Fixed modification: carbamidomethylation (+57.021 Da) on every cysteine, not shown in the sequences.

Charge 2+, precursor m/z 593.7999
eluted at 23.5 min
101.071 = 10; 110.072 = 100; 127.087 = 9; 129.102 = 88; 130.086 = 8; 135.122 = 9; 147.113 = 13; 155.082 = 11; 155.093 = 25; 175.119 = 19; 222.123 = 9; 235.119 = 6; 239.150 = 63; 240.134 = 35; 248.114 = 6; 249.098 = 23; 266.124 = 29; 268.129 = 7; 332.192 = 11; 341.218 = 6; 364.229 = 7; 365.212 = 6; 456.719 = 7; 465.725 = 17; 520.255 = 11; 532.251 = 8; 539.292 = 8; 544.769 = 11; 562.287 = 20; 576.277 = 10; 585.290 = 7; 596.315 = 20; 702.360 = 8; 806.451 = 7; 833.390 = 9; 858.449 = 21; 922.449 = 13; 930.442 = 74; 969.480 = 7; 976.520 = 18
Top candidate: QKPGTAQWDR
Confidence in the match: 70%
Lower-ranked matches: anything else (prob. 30%)
Fragment annotation:
101.071 = 10 (a1); 110.072 = 100 (unassigned); 127.087 = 9 (unassigned); 129.102 = 88 (unassigned); 130.086 = 8 (unassigned); 135.122 = 9 (unassigned); 147.113 = 13 (unassigned); 155.082 = 11 (unassigned); 155.093 = 25 (unassigned); 175.119 = 19 (y1); 222.123 = 9 (unassigned); 235.119 = 6 (unassigned); 239.150 = 63 (b2-H2O); 240.134 = 35 (b2-NH3); 248.114 = 6 (unassigned); 249.098 = 23 (unassigned); 266.124 = 29 (unassigned); 268.129 = 7 (unassigned); 332.192 = 11 (unassigned); 341.218 = 6 (unassigned); 364.229 = 7 (unassigned); 365.212 = 6 (unassigned); 456.719 = 7 (y8-H2O++); 465.725 = 17 (y8++); 520.255 = 11 (unassigned); 532.251 = 8 (unassigned); 539.292 = 8 (unassigned); 544.769 = 11 (unassigned); 562.287 = 20 (unassigned); 576.277 = 10 (unassigned); 585.290 = 7 (prec-NH3++); 596.315 = 20 (unassigned); 702.360 = 8 (unassigned); 806.451 = 7 (unassigned); 833.390 = 9 (y7); 858.449 = 21 (unassigned); 922.449 = 13 (unassigned); 930.442 = 74 (y8); 969.480 = 7 (unassigned); 976.520 = 18 (unassigned)

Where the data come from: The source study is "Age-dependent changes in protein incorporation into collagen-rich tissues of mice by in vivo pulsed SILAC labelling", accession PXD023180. The origin of the sample is Mus musculus. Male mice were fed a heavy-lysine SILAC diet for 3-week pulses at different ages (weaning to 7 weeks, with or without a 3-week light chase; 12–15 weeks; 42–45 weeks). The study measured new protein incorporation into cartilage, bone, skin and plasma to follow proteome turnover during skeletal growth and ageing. Recorded for this sample: treatment: pulsed SILAC heavy lysine diet. Proteolytic enzyme: trypsin. These are HCD spectra.